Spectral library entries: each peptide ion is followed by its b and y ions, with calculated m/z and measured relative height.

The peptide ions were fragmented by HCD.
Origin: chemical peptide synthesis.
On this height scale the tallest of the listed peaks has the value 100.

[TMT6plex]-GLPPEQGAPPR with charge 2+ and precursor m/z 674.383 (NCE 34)
175.119	6	y1
272.172	2	y2
287.192	29	b1
369.224	18	y3
400.276	100	b2
426.222	3	y8++
440.262	2	y4
474.749	32	y9++
497.283	3	y5
497.328	3	b3
625.342	23	y6
723.424	14	b5
754.384	2	y7
851.437	11	y8
908.504	5	b7
948.490	70	y9
979.541	21	b8
1061.574	4	y10

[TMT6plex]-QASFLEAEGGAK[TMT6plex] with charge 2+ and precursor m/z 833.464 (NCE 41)
358.229	100	b1
376.276	45	y1
429.266	50	b2
447.313	14	y2
504.334	17	y3
516.298	66	b3
561.356	45	y4
619.335	2	y10++
663.366	43	b4
690.398	17	y5
761.435	23	y6
776.450	25	b5
890.478	12	y7
905.493	28	b6
976.530	10	b7
1003.562	7	y8
1105.573	5	b8
1150.631	3	y9
1162.594	2	b9
1219.616	3	b10
1237.663	3	y10
1290.653	2	b11
1308.700	3	y11

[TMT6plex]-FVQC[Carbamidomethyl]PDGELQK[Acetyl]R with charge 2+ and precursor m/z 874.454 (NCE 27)
175.119	20	y1
345.224	3	y2
377.239	38	b1
473.283	3	y3
476.307	38	b2
572.774	2	y9++
586.367	18	y4
604.366	30	b3
715.410	2	y5
764.396	32	b4
772.431	100	y6
787.398	5	b11++
976.476	61	b6
984.511	29	y8
1033.497	2	b7
1144.542	13	y9
1162.540	12	b8
1272.600	14	y10
1275.624	7	b9
1371.669	13	y11
1403.683	6	b10
1573.788	5	b11

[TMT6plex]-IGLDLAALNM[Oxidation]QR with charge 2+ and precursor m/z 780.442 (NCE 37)
175.119	31	y1
303.178	13	y2
343.254	54	b1
400.276	23	b2
513.360	18	b3
564.256	1	y4
628.387	100	b4
677.340	1	y5
741.471	30	b5
812.508	43	b6
819.414	4	y7
883.545	61	b7
932.498	13	y8
996.629	27	b8
1047.525	4	y9
1110.672	20	b9
1217.631	11	y11
1257.707	2	b10
1385.766	3	b11

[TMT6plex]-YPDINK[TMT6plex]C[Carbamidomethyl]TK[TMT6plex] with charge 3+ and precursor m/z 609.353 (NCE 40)
376.276	31	y1
393.234	100	b1
477.323	25	y2
490.286	2	b2
497.810	9	y4++
554.831	14	y5++
595.353	7	b6++
605.313	66	b3
611.373	52	y6++
637.354	35	y3
668.887	7	y7++
675.368	3	b7++
717.413	93	y8++
725.892	3	b8++
832.440	8	b5
994.612	5	y4
1108.655	6	y5
1221.739	1	y6
1336.766	2	y7
1433.819	2	y8
1450.776	2	b8

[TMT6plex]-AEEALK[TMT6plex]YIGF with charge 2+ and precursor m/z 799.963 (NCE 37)
166.086	2	y1
223.108	2	y2
301.207	25	b1
430.250	32	b2
550.839	98	b6++
559.292	43	b3
630.330	53	b4
632.371	100	b7++
688.913	49	b8++
717.424	21	b9++
743.414	40	b5
856.513	17	y5
969.597	8	y6
1040.634	9	y7
1100.672	2	b6
1169.677	5	y8
1263.735	1	b7
1298.719	7	y9

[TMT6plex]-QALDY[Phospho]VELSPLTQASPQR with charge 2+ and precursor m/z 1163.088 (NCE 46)
175.119	32	y1
303.178	4	y2
358.229	100	b1
400.230	20	y3
429.266	47	b2
487.262	8	y4
542.350	20	b3
558.299	8	y5
657.377	53	b4
686.358	5	y6
787.406	4	y7
900.407	15	b5
997.543	6	y9
999.475	5	b6
1084.575	3	y10
1128.518	7	b7
1197.659	4	y11

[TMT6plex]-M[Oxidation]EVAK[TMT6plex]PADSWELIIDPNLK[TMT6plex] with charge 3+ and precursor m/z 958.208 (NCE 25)
376.276	11	y1
489.360	4	y2
517.309	6	b5++
658.868	41	b8++
700.456	88	y4
702.384	3	b9++
795.424	7	b10++
815.482	28	y5
859.945	23	b11++
916.487	33	b12++
928.567	25	y6
973.029	57	b13++
1029.571	41	b14++
1041.651	11	y7
1087.084	100	b15++
1154.735	9	y8
1184.188	7	y17++
1249.174	4	b18++
1556.889	12	y11